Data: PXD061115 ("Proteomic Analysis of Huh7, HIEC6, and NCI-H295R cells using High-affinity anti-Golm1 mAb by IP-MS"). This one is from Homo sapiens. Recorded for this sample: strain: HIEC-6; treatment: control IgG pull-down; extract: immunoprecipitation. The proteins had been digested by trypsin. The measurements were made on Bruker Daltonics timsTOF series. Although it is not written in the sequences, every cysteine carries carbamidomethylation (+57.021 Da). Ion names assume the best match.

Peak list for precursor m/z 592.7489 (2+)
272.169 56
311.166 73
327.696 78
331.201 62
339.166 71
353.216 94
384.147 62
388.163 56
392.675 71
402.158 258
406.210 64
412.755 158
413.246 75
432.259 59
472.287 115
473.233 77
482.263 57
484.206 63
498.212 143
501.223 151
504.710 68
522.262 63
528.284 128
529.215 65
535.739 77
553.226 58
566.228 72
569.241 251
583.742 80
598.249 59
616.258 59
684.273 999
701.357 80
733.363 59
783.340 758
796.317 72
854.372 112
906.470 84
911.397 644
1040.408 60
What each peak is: 384.147 -> b5-H2O, 402.158 -> b5, 473.233 -> a6, 498.212 -> y3, 501.223 -> b6, 569.241 -> y4, 583.742 -> p-H2O²⁺, 598.249 -> b7-H2O, 616.258 -> b7, 684.273 -> y5, 783.340 -> y6, 854.372 -> y7, 911.397 -> y8
Proposed peptide: SGEGAVDACYR
ID confidence: very high, 99%
PTMs: only the fixed ones | Molecular formula: C47H73N15O19S | Cleavages seen: 6 of 10 | Protein match: Kelch-like protein 26 (KLHL26, Q53HC5) | Residues: 375-385 | Species: Homo sapiens | Measured neutral mass: 1183.483 Da